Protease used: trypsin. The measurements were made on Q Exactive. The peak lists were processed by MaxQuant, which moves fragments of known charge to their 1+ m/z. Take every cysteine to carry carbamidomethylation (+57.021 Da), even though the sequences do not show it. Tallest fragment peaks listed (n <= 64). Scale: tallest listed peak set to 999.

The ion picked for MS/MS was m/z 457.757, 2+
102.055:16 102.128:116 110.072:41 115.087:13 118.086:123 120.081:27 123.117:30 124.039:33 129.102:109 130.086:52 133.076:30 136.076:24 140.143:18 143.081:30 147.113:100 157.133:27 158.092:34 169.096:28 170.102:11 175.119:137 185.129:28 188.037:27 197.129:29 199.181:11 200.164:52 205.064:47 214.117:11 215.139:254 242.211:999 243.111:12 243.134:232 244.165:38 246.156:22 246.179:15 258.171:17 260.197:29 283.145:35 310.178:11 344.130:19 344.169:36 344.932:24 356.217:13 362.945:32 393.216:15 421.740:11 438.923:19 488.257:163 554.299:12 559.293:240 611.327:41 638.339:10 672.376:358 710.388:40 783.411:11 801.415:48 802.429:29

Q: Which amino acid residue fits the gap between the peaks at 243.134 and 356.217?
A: Delta = 113.083; match: leucine or isoleucine (L/I) (residue mass 113.084).

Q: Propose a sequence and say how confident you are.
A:
1) LELQQQR	high, 95%

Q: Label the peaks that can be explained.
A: immonium E = 102.06, y1-NH3 = 158.09, y1 = 175.12, a2 = 215.14, b2 = 243.13, b3 = 356.22, y4 = 559.29, y5 = 672.38, y6-H2O = 783.41, y6 = 801.42

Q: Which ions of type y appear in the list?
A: y1, y4, y5 and y6.

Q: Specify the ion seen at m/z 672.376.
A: The peak at m/z 672.376 is y5: the last 5 residues (LQQQR), charge 1+.

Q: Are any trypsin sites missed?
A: No site was missed.